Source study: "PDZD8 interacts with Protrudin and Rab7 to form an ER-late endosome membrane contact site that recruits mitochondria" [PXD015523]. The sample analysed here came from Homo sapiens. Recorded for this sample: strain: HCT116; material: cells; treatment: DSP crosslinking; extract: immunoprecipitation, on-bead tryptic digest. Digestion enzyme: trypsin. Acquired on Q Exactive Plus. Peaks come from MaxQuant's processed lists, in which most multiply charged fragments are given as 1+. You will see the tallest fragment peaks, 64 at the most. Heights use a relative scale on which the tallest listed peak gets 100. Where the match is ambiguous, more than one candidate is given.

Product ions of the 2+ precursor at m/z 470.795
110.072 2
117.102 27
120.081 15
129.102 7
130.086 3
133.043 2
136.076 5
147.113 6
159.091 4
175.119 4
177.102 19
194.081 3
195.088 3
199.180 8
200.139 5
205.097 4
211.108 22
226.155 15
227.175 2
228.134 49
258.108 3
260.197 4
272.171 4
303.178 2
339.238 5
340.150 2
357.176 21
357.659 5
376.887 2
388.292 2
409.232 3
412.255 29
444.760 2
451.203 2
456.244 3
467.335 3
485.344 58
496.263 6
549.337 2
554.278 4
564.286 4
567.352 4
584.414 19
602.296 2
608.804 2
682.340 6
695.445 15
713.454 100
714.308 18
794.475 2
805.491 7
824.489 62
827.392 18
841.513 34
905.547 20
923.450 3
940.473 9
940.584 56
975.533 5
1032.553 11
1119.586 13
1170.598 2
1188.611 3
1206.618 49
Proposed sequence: VQEVPKLK
Match confidence: 0.99
Modifications: none; Formula: C43H77N11O12; Theoretical neutral mass: 939.5753 Da; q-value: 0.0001; Organism: Homo sapiens; Observed mass: 939.575 Da; Stretches of unproven order: none
Assignments:
110.072 2 unknown
117.102 27 unknown
120.081 15 unknown
129.102 7 y1-H2O
130.086 3 y1-NH3
133.043 2 unknown
136.076 5 unknown
147.113 6 y1
159.091 4 unknown
175.119 4 unknown
177.102 19 unknown
194.081 3 unknown
195.088 3 unknown
199.180 8 unknown
200.139 5 a2
205.097 4 unknown
211.108 22 b2-NH3
226.155 15 PK internal
227.175 2 unknown
228.134 49 b2
258.108 3 QE internal
260.197 4 y2
272.171 4 unknown
303.178 2 unknown
339.238 5 PKL internal
340.150 2 b3-NH3
357.176 21 b3
357.659 5 unknown
376.887 2 unknown
388.292 2 y3
409.232 3 unknown
412.255 29 y7-H2O 2+
444.760 2 unknown
451.203 2 unknown
456.244 3 b4
467.335 3 y4-H2O
485.344 58 y4
496.263 6 unknown
549.337 2 unknown
554.278 4 unknown
564.286 4 unknown
567.352 4 unknown
584.414 19 y5
602.296 2 unknown
608.804 2 unknown
682.340 6 unknown
695.445 15 y6-H2O
713.454 100 y6
714.308 18 unknown
794.475 2 b7
805.491 7 unknown
824.489 62 y7-NH3
827.392 18 unknown
841.513 34 y7
905.547 20 unknown
923.450 3 unknown
940.473 9 unknown
940.584 56 p
975.533 5 unknown
1032.553 11 unknown
1119.586 13 unknown
1170.598 2 unknown
1188.611 3 unknown
1206.618 49 unknown